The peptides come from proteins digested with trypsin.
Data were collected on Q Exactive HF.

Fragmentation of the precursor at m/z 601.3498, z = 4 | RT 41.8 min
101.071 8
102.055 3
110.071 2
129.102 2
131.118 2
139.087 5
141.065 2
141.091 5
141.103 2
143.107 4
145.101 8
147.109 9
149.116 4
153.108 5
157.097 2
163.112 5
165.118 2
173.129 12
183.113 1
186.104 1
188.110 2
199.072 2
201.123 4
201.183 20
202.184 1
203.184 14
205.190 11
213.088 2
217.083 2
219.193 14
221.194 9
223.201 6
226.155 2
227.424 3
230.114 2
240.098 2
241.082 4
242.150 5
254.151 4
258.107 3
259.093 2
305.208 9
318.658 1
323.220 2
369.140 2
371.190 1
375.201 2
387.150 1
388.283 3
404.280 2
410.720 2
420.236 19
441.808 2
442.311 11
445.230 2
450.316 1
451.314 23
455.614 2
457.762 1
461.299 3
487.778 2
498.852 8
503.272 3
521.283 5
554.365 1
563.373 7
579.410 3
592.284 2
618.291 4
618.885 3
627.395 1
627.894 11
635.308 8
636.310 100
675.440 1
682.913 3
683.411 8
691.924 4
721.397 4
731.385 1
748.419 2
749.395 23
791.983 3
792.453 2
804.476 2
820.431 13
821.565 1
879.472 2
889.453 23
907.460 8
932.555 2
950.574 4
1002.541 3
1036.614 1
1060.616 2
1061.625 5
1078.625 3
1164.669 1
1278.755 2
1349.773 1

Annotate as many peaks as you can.
451.314 (y1), 442.311 (y2(2+)), 498.852 (y3(2+)), 563.373 (y4(2+)), 627.894 (y5(2+)), 691.924 (y6(2+)), 791.983 (y8(2+)), 420.236 (b1), 521.283 (b2), 636.310 (b3), 749.395 (b4), 820.431 (b5), 907.460 (b6), 554.365 (y4-H2O(2+)), 618.885 (y5-H2O(2+)), 682.913 (y6-H2O(2+)), 683.411 (y6-NH3(2+)), 932.555 (y11-H2O(2+)), 503.272 (b2-H2O), 731.385 (b4-H2O), 889.453 (b6-H2O), 1002.541 (b7-H2O), 721.397 (a4), 879.472 (a6), 173.129 (SL-CO internal), 183.113 (SL-H2O internal), 199.072 (TD-H2O internal), 201.123 (SL internal), 217.083 (TD internal), 230.114 (QE-CO internal), 240.098 (QE-H2O internal), 241.082 (EE-H2O internal), 242.150 (LQ internal), 258.107 (QE internal), 259.093 (EE internal), 369.140 (QEE-H2O internal), 371.190 (LQE internal), 387.150 (QEE internal), 804.476 (EELK[+304.2054] internal), 101.071 (Q immonium), 102.055 (E immonium), 305.208 (cleaved tag)

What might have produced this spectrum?
[+304.2054]-DTDIASLQEELK[+304.2054]K[+304.2054]
Confidence in the match: 0.99

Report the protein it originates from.
Sarcolemmal membrane-associated protein (SLMAP, A0A452E036), residues 616 to 628; the same sequence is also encoded elsewhere (other genes: 1).

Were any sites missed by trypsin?
1; cleavage was missed after K12.

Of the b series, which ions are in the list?
b1, b2, b3, b4, b5 and b6.